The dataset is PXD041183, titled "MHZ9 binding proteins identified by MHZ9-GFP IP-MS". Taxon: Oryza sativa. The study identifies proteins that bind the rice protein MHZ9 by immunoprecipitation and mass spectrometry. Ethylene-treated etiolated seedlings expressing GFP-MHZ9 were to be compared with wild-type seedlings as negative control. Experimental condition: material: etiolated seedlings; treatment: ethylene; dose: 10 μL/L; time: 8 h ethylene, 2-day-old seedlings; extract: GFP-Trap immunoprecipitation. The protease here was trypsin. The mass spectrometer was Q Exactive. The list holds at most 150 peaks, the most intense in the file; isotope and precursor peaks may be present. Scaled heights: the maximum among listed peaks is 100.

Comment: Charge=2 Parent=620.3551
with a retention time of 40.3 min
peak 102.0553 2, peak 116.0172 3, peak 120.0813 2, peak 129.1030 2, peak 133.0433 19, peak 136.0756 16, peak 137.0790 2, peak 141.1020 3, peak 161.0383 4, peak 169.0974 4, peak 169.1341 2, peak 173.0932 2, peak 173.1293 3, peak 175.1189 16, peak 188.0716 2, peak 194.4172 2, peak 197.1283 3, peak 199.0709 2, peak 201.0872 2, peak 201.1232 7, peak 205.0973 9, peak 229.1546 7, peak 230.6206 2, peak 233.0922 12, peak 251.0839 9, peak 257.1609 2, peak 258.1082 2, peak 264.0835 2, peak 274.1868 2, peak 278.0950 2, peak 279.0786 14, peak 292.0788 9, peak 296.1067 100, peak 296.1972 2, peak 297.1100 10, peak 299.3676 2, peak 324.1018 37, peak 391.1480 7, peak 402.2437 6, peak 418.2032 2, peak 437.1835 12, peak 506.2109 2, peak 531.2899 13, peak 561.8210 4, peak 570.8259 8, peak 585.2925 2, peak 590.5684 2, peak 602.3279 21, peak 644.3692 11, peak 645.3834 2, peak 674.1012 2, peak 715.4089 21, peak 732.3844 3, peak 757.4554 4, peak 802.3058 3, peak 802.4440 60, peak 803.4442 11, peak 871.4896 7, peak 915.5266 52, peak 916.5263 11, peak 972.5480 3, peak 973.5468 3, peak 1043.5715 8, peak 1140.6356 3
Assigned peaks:
ion	m/z
imm E	102.0553
a2	169.1341
y1	175.1189
b2	197.1283
y4	418.2032
y5	531.2899
y11-H2O 2+	561.8210
y11 2+	570.8259
y6	644.3692
y7	757.4554
y8	871.4896
y9	972.5480
y9 isotope	973.5468
y10	1043.5715
y11	1140.6356
Match: VPATNILLGEGR (very likely, 90%)
Mods: none
Chemical formula: C54H94N16O17
Mass error: -2.1 ppm
Bond coverage: 9 of 11
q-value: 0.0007
Neutral mass: 1238.696 Da
Apparently also in the isolation window: C[Carbamidomethyl]YLSLAEQVR (2+, m/z 619.81): y2 274.1868, b2 324.1018, y3 402.2437, b3 437.1835, y5 602.3279, y6 715.4089, y7 802.4440, y8 915.5266